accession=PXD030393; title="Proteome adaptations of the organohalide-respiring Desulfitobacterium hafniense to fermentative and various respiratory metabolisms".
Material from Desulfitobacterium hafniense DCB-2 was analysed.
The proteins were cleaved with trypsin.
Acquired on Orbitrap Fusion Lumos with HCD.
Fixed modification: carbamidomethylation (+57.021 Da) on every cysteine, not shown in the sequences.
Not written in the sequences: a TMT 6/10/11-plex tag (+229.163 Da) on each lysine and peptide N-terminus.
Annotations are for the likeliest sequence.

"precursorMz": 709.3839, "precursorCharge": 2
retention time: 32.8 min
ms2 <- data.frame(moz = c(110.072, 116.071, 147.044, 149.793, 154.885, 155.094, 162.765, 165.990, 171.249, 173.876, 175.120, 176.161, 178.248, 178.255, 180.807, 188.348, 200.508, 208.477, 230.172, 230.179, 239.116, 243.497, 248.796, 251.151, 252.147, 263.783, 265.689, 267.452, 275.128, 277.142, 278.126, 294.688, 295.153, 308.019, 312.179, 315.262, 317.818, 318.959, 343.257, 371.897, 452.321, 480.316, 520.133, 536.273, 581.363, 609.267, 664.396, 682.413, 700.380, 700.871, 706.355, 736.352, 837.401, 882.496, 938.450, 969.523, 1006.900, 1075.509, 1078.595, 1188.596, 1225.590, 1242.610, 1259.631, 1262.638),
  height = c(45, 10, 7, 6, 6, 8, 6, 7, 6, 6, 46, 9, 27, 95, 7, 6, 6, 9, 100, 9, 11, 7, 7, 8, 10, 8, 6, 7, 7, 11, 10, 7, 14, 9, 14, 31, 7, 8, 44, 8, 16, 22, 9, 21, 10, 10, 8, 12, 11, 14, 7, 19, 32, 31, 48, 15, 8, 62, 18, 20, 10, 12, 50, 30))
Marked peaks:
175.120 → y1
312.179 → y2
536.273 → y4
736.352 → y6
837.401 → y7
938.450 → y8
1075.509 → y9
343.257 → b1
480.316 → b2
581.363 → b3
682.413 → b4
882.496 → b6
969.523 → b7
295.153 → y2-NH3
664.396 → b4-H2O
315.262 → a1
452.321 → a2
700.380 → precursor-H2O²⁺
700.871 → precursor-NH3²⁺
239.116 → internal HT
275.128 → internal HH
110.072 → imm(H)
230.172 → whole tag
Plausible peptides:
#1 LHTTAESHHR (confidence 99%)
Mods: only the fixed ones | Chemical formula: C57[13C]4H97N20[15N]O18 | Theoretical neutral mass: 1416.7425 Da | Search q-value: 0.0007 | Protein match: ATP-dependent 6-phosphofructokinase (pfkA, B8FUE2) | Location: 178-187 | Organism: Desulfitobacterium hafniense | Measured neutral mass: 1416.753 Da | Stretches of unproven order: A5-E6